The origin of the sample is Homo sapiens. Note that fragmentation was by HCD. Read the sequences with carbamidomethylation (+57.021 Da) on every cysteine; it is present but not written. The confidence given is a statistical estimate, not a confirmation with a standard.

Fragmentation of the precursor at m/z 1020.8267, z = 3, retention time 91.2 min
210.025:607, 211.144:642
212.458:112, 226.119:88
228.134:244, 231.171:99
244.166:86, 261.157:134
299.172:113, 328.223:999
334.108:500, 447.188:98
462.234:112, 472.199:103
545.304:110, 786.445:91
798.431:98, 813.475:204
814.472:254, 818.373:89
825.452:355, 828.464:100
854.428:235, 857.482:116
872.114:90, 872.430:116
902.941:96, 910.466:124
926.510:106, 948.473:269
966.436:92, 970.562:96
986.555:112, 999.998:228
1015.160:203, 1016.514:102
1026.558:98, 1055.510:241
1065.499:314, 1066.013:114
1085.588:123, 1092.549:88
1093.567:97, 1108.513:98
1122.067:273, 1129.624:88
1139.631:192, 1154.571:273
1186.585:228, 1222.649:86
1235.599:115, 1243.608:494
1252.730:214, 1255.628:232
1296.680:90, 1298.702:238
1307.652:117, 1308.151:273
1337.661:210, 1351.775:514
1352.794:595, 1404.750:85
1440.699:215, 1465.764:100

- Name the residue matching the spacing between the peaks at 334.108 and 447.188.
  Difference 113.080, in line with leucine or isoleucine (L/I) (residue mass 113.084).

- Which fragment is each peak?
  b3 334.108 | y20^2+ 1243.608 | y17^2+ 1065.499 | y21^2+ iso1 1308.151 | y18^2+ 1122.067 | y14^2+ 854.428 | y16^2+ 999.998 | y19^2+ 1186.585 | y11 1337.661 | precursor-NH3^3+ 1015.160 | y9 1085.588 | y21^2+ 1307.652 | y7 857.482 | y4 545.304 | y12 1465.764 | b4 447.188 | y8 970.562 | b7 818.373 | y10 1222.649

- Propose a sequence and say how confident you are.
  SMDLKNELMYQLEQDHDLQAILQER
ID confidence: almost certain, 98%

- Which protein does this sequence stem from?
  ATP-dependent RNA helicase A (DHX9, Q08211), residues 361 to 385.

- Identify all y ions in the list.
  y4, y7, y8, y9, y10, y11, y12, y14, y16, y17, y18, y19, y20 and y21.